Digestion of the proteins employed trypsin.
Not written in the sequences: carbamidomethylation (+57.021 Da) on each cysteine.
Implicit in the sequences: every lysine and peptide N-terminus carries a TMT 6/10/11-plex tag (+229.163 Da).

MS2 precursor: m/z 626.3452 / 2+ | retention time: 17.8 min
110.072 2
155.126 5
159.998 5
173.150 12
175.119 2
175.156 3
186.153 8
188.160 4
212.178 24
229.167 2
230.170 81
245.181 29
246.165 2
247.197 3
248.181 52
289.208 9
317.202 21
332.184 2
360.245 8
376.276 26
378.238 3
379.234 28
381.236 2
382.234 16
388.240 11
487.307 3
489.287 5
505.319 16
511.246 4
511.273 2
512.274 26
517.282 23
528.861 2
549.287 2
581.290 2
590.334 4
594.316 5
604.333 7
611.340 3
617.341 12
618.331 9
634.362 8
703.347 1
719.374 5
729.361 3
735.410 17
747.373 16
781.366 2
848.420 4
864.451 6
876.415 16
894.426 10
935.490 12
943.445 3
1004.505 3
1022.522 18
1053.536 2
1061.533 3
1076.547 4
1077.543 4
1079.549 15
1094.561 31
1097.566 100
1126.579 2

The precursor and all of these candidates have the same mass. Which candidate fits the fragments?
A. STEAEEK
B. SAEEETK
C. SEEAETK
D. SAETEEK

Selected: D, SAETEEK. How many b and y ions match? 8 for A, 8 for B, 4 for C and 12 for D.

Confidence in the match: near certain
Fragment matches:
376.28: y1
505.32: y2
634.36: y3
735.41: y4
864.45: y5
935.49: y6
317.20: b1
388.24: b2
517.28: b3
618.33: b4
747.37: b5
876.42: b6
487.31: y2-H2O
729.36: b5-H2O
289.21: a1
360.25: a2
489.29: a3
590.33: a4
719.37: a5
848.42: a6
617.34: parent-H2O++
230.17: cleaved tag